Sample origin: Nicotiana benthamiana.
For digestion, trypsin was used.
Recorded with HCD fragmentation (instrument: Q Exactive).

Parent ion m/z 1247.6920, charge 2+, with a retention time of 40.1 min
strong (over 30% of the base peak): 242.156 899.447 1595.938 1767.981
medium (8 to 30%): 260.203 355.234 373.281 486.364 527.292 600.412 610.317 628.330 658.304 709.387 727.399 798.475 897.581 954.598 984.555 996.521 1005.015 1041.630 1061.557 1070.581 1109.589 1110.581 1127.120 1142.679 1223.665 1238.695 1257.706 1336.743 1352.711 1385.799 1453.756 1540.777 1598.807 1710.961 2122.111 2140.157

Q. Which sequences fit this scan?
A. AAVIGDTVGDPLKDTSGPSLNILIK
Estimated probability: 0.99

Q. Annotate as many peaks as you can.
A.
355.234 b4
373.281 y3
486.364 y4
600.412 y5
610.317 b7-H2O
628.330 b7
709.387 b8-H2O
727.399 b8
798.475 y15^2+
897.581 y8
899.447 b10
954.598 y9
984.555 y19^2+
1005.015 b21^2+
1041.630 y10
1061.557 b22^2+
1070.581 y21^2+
1109.589 b12
1127.120 y22^2+
1142.679 y11
1238.695 parent-H2O^2+
1257.706 y12
1352.711 b14
1385.799 y13
1453.756 b15
1540.777 b16
1595.938 y15
1710.961 y16
1767.981 y17
2122.111 b22
2140.157 y21